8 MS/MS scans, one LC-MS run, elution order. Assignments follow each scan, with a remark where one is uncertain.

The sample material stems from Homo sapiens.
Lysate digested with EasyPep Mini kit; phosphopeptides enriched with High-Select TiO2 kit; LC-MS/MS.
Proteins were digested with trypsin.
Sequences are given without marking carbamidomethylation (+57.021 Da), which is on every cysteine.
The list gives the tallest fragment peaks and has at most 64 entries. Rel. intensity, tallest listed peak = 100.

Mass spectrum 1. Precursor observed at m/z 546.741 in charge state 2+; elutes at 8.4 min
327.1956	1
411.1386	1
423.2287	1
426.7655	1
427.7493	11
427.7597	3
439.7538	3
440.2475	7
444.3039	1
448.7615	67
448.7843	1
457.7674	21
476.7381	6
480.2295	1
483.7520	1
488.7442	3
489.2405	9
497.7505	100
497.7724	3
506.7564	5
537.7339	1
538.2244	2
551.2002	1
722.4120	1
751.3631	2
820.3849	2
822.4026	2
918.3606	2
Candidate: SRS(ph)AS(ph)LRR, probability 55% or S(ph)RSAS(ph)LRR, probability 40%
Peak identities (first sequence): 444.3039 y(3), 411.1386 b(3), 918.3606 b(7), 751.3631 y(6)-H3PO4, 551.2002 b(5)-H3PO4, 820.3849 b(7)-H3PO4, 497.7505 p-H3PO4++, 537.7339 p-H2O++, 538.2244 p-NH3++

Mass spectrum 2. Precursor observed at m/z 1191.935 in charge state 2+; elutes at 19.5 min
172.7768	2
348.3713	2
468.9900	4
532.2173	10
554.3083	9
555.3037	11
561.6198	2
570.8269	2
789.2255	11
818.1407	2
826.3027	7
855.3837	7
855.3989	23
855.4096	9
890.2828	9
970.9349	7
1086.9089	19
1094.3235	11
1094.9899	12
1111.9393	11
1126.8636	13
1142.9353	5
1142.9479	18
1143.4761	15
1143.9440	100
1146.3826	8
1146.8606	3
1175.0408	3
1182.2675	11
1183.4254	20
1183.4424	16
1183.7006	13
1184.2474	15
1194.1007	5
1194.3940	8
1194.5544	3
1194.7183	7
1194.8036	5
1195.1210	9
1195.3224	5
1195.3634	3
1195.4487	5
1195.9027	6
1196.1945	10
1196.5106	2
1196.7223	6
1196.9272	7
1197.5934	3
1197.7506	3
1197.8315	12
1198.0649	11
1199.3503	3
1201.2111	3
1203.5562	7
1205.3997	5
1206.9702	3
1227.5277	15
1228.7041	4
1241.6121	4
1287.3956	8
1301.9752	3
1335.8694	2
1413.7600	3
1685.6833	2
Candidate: MREDY(ph)DS(ph)VEQDGDEPGPQR, probability 90%
Peak identities: 554.3083 y(5), 855.3989 y(8), 1227.5277 y(11), 532.2173 b(4), 890.2828 b(6), 1142.9479 p-H3PO4++, 1183.4254 p-NH3++

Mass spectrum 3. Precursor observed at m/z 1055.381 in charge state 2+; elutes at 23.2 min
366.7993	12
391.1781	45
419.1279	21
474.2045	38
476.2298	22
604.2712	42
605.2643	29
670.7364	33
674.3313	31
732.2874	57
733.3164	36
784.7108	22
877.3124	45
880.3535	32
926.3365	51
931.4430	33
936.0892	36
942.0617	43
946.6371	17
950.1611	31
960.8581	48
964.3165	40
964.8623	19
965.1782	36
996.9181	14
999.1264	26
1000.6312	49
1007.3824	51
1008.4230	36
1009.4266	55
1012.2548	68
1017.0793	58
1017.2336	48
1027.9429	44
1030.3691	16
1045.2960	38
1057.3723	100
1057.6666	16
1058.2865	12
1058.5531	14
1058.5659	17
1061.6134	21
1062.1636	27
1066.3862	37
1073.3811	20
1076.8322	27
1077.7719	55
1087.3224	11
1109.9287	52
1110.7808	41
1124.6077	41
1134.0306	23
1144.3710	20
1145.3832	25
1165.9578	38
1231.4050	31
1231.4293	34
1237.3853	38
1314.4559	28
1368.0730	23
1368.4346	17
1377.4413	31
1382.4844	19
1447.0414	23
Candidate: IACEEEFSDS(ph)EEEGEGGR, probability 75% or IACEEEFS(ph)DSEEEGEGGR, probability 15%
Peak identities (first sequence): 604.2712 y(6), 733.3164 y(7), 1144.3710 y(10), 1231.4050 y(11), 474.2045 b(4), 732.2874 b(6), 1377.4413 b(11), 1145.3832 y(10) isotope

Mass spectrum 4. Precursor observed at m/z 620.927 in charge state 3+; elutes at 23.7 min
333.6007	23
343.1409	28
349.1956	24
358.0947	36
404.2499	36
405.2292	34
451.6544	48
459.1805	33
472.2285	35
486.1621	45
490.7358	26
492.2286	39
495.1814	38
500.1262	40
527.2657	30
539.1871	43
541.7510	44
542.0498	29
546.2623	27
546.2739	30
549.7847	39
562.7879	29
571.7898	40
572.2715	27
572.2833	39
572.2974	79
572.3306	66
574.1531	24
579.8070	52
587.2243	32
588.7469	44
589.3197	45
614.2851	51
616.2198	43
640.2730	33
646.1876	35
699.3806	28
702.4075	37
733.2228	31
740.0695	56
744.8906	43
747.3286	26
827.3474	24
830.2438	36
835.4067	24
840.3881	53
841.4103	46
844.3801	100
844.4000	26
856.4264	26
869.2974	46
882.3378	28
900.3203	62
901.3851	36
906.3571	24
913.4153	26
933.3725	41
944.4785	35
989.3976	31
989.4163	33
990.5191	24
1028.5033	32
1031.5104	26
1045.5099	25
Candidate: TDY(ph)NASVSVPDSSGPER, probability 85% or anything else, probability 15%
Peak identities: 747.3286 y(7), 844.3801 y(8), 472.2285 y(9)++, 574.1531 b(4), 527.2657 y(5)-H2O, 614.2851 y(6)-H2O, 827.3474 y(8)-NH3, 900.3203 b(8)-H2O

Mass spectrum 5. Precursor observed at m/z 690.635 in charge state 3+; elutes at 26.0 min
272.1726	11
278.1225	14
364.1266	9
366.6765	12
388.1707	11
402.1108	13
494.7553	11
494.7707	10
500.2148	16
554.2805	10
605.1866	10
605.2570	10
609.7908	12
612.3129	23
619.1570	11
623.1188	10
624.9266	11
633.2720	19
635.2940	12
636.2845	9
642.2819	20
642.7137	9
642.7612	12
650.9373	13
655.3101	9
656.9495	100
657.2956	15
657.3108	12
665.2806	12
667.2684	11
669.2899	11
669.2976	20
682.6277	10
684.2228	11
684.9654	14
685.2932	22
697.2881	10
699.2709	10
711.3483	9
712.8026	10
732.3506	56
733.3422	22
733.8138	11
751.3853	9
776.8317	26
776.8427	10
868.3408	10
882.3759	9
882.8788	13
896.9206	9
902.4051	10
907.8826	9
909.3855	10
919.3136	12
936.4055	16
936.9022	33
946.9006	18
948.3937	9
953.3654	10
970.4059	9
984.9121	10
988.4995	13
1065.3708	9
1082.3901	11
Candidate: TPGDFSY(ph)AYQKPEETTR, probability 85% or TPGDFSYAY(ph)QKPEETTR, probability 15%
Peak identities (first sequence): 635.2940 y(5), 732.3506 y(6), 366.6765 y(6)++, 988.4995 y(8), 494.7553 y(8)++, 776.8427 y(12)++, 907.8826 y(14)++, 936.4055 y(15)++, 984.9121 y(16)++, 656.9495 y(16)+++, 605.2570 b(6), 919.3136 b(8), 1082.3901 b(9), 948.3937 b(16)++, 500.2148 b(5)-H2O, 684.9654 p-NH3+++, 936.9022 y(15)++ isotope

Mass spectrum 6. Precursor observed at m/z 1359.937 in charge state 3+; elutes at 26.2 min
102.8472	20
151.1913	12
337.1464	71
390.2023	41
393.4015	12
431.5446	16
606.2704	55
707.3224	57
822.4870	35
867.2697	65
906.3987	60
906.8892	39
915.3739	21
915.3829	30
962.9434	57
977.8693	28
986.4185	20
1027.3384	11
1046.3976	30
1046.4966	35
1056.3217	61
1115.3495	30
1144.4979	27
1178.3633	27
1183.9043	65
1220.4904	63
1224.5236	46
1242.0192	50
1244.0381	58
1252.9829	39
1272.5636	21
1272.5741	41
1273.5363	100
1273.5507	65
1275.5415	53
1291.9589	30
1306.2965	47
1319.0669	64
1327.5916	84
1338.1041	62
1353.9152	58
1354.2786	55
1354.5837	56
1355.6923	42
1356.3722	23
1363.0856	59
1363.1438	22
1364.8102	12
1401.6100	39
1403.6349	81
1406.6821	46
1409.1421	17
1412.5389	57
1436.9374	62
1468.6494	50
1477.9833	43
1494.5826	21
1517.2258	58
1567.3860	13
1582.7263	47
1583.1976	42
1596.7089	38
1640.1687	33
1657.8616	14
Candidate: NVQQDNSEAGTQPQVQTDAQQTSQS(ph)PPSPELTSEENK, probability 55% or NVQQDNSEAGTQPQVQTDAQQTSQSPPS(ph)PELTSEENK, probability 20% or NVQQDNSEAGTQPQVQTDAQQTS(ph)QSPPSPELTSEENK, probability 10% or anything else, probability 15%
Peak identities (first sequence): 390.2023 y(3), 606.2704 y(5), 707.3224 y(6), 1046.4966 y(9), 1403.6349 y(25)++, 915.3829 b(8), 986.4185 b(9), 1144.4979 b(11), 1272.5636 b(12), 1596.7089 b(15), 1353.9152 p-H2O+++, 1354.2786 p-NH3+++

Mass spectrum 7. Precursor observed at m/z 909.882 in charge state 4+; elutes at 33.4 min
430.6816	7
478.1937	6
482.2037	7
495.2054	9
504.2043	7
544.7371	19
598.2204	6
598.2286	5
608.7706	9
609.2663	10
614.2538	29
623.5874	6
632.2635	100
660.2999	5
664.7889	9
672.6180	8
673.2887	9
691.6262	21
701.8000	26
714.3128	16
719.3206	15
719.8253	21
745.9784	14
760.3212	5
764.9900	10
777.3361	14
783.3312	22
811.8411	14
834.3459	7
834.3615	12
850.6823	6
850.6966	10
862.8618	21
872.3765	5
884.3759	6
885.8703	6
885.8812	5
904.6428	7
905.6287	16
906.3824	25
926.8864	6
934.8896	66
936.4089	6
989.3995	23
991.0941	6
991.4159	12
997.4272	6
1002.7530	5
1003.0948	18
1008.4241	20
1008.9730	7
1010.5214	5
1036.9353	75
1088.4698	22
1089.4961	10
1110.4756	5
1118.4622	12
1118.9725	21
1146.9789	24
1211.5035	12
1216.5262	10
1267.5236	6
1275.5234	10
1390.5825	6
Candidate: (pyro)-QGSGSSQPM(ox)EVQEGYGFGSGDDPY(ph)SSAEPHVSGVK, probability 90%
Peak identities: 1010.5214 y(10), 719.3206 y(13)++, 834.3459 y(15)++, 862.8618 y(16)++, 906.3824 y(17)++, 934.8896 y(18)++, 623.5874 y(18)+++, 1008.4241 y(19)++, 672.6180 y(19)+++, 1036.9353 y(20)++, 691.6262 y(20)+++, 1118.4622 y(21)++, 745.9784 y(21)+++, 1146.9789 y(22)++, 764.9900 y(22)+++, 1211.5035 y(23)++, 1275.5234 y(24)++, 850.6823 y(24)+++, 598.2204 b(7)-NH3, 905.6287 p-NH3++++, 478.1937 int QEGY, 719.8253 y(13)++ isotope, 1118.9725 y(21)++ isotope

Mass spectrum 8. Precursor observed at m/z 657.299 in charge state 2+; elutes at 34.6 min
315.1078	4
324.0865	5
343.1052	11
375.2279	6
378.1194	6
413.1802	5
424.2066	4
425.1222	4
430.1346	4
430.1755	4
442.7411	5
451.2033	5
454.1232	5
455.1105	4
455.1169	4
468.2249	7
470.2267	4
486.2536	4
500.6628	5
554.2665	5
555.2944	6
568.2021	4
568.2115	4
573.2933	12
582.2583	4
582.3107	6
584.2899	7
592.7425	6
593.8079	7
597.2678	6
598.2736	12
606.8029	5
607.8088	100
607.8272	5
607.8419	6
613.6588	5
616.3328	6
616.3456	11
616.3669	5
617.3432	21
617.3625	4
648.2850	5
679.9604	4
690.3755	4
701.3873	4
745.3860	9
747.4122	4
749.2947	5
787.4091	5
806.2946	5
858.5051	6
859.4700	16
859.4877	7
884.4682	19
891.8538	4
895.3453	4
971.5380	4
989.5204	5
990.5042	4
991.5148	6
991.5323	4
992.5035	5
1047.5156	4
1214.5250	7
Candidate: VY(ph)SPPEWISR, probability 90%
Peak identities: 375.2279 y(3), 787.4091 y(6), 884.4682 y(7), 442.7411 y(7)++, 486.2536 y(8)++, 1214.5250 y(9), 343.1052 b(2), 430.1346 b(3), 315.1078 a(2), 648.2850 p-H2O++